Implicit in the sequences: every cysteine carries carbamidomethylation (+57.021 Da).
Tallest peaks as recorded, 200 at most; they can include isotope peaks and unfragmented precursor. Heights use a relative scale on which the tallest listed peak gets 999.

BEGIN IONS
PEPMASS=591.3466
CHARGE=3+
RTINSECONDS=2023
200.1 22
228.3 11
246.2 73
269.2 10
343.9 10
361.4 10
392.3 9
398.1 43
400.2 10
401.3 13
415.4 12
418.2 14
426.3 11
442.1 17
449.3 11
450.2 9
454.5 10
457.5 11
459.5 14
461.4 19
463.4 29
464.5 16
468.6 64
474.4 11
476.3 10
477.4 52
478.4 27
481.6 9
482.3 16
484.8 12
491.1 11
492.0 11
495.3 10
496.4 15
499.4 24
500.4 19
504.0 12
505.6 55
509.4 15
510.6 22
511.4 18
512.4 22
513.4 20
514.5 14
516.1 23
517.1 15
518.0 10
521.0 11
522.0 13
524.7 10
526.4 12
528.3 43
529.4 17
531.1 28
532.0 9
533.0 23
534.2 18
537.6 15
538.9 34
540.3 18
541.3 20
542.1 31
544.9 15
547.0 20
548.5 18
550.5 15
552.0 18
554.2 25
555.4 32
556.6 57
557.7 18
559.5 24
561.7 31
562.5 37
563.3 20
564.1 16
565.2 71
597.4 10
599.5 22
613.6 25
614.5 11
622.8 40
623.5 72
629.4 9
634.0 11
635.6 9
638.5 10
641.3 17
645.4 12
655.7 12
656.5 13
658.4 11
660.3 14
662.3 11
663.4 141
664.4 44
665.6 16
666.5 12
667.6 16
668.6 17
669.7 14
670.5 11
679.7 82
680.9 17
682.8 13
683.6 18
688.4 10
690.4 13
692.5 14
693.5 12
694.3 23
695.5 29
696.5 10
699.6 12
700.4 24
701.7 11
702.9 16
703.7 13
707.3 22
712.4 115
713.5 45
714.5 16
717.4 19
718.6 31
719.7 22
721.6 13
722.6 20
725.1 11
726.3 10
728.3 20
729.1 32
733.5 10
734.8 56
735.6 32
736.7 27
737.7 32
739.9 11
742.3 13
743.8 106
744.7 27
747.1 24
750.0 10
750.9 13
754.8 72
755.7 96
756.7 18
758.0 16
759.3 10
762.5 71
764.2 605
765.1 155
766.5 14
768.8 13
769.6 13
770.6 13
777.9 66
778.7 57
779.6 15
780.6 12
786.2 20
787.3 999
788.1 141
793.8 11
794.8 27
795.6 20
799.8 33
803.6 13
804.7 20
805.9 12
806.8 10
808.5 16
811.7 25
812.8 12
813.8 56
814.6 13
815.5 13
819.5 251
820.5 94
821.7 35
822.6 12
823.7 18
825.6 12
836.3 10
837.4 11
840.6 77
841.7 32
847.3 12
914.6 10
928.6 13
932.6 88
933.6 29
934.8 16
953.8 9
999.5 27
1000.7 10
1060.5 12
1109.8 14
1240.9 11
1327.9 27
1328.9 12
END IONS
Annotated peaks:
ion	m/z
y2	246.2
y5	562.5
y6	663.4
y7	762.5
y8	819.5
y9	932.6
y13++	679.7
y14++	743.8
y15++	787.3
b2	200.1
b6	599.5
b7	712.4
b8	840.6
b9++	477.4
b11++	555.4
b15++	764.2
b7-NH3	695.5
b15-NH3++	755.7
y6 isotope	664.4
b7-NH3 isotope	696.5
b7 isotope	713.5
y8 isotope	820.5
b8 isotope	841.7
y9 isotope	933.6
Likeliest peptide: AKSQIALKLGVTSNDVK, 99%
Mass error: -1.3 ppm | Intensity explained: 46%

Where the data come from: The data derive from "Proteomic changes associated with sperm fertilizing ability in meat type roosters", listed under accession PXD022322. The specimen is from Gallus gallus. Conditions of this sample: material: spermatozoa. The proteins underwent trypsin digestion. The data come from LTQ Orbitrap Velos. Low-resolution MS/MS; allow 0.5 m/z on fragment masses.